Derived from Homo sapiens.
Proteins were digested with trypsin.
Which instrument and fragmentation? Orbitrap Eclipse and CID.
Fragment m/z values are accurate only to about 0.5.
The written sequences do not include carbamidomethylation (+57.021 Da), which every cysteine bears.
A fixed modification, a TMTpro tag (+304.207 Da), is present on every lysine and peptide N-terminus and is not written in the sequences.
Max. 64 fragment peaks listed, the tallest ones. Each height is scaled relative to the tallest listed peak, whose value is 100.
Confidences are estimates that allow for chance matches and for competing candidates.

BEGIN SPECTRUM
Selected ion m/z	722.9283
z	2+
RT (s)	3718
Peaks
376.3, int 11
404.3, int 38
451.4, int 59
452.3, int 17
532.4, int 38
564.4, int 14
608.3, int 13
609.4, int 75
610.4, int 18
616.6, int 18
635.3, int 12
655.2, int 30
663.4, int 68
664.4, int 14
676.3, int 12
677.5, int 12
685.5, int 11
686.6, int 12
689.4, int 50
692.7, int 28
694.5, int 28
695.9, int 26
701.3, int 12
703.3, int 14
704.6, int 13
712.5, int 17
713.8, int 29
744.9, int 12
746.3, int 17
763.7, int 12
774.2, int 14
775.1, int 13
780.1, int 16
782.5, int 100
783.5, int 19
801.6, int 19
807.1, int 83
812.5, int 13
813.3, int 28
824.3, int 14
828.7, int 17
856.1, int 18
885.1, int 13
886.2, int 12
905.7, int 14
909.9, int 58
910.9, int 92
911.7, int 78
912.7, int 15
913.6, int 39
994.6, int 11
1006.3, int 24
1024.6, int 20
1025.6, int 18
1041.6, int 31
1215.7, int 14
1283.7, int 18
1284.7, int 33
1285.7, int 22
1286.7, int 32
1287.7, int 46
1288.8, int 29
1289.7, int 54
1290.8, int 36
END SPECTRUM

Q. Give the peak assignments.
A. a_1 at 376.3, b_1 at 404.3, y_1 at 451.4, y_1 13C at 452.3, b_2 at 532.4, a_3 at 635.3, b_3 at 663.4, b_3 13C at 664.4, y_3 at 685.5, precursor-H2O++ at 713.8, y_4 at 782.5, y_4 13C at 783.5, y_5 at 913.6, b_6 at 994.6, y_6-NH3 at 1024.6, y_6 at 1041.6

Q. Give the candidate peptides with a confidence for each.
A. VQMPSFK
ID confidence: probable, 95%
Not ruled out: none found

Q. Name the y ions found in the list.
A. y1, y3, y4, y5 and y6.